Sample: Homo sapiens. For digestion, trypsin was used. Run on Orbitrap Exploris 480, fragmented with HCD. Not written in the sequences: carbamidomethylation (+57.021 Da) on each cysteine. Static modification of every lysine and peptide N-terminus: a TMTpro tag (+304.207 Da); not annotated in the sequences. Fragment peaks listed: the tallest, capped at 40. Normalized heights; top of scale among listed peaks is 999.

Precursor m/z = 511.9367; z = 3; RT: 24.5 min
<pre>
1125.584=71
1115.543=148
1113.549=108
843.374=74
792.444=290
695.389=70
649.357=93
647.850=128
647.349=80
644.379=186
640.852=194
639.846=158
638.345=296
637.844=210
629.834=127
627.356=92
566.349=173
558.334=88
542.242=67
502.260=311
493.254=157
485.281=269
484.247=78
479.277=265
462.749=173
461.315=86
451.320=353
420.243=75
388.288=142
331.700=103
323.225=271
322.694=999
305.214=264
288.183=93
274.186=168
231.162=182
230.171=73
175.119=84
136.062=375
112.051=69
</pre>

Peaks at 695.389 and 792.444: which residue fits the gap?
Taking the difference yields 97.055, in agreement with proline (P), residue mass 97.053.

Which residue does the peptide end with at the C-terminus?
Residue: lysine (K).

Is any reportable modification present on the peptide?
Yes. What should be reported: phosphorylation on S3.

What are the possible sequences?
RNS(+79.97)PEDK
Certainty: 99%

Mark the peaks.
231.162 -> b(1)^2, 288.183 -> b(2)^2, 305.214 -> cleaved tag, 322.694 -> b(3)-H3PO4^2, 451.320 -> y(1), 461.315 -> b(1), 479.277 -> prec-H3PO4^3, 493.254 -> b(6)-H3PO4^2, 542.242 -> b(6)^2, 558.334 -> b(2)-NH3, 566.349 -> y(2), 644.379 -> b(3)-H3PO4, 695.389 -> y(3), 792.444 -> y(4)

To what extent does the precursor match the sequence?
theoretical_mz=511.9354; error=+2.4 ppm.